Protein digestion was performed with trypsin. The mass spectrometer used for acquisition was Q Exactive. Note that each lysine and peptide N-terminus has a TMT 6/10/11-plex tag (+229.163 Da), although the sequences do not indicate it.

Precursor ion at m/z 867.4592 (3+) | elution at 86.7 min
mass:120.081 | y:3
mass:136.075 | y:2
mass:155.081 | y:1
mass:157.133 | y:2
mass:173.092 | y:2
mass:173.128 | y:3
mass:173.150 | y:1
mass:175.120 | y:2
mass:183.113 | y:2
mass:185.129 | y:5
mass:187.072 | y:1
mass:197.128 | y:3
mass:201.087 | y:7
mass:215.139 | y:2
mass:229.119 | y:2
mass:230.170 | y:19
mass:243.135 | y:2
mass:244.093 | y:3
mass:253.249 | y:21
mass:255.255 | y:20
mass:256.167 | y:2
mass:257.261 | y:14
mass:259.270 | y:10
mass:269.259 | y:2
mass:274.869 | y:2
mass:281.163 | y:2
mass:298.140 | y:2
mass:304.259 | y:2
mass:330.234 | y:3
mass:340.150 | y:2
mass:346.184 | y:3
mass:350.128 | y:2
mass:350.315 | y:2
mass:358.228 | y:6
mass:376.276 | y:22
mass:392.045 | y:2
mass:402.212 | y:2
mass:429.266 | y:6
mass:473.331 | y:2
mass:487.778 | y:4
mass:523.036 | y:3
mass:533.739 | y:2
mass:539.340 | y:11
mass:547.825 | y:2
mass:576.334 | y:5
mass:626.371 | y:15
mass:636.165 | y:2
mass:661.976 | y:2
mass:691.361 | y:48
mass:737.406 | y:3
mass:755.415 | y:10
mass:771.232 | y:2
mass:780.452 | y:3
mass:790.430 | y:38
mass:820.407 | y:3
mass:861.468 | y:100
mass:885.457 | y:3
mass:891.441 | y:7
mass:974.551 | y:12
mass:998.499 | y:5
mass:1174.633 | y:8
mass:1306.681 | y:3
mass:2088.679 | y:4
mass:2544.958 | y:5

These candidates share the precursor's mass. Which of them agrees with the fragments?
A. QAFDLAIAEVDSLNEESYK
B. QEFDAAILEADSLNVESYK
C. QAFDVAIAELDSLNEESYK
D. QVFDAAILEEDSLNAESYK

C = QAFDVAIAELDSLNEESYK. For the b and y ions, the match counts are 9 for A, 7 for B, 13 for C and 8 for D.

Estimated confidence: high, 99%
Fragment annotation: 120.081 is imm(F), 136.075 is imm(Y), 157.133 is internal-AI-CO, 173.092 is internal-AE-CO, 185.129 is internal-AI, 201.087 is internal-AE, 215.139 is internal-EL-CO, 229.119 is internal-LD, 230.170 is whole tag, 243.135 is internal-EL, 244.093 is internal-NE, 256.167 is internal-AIA, 330.234 is a1, 358.228 is b1, 376.276 is y1, 429.266 is b2, 539.340 is y2, 576.334 is b3, 626.371 is y3, 691.361 is b4, 737.406 is y4-H2O, 755.415 is y4, 790.430 is b5, 861.468 is b6, 974.551 is b7, 998.499 is y6, 1174.633 is b9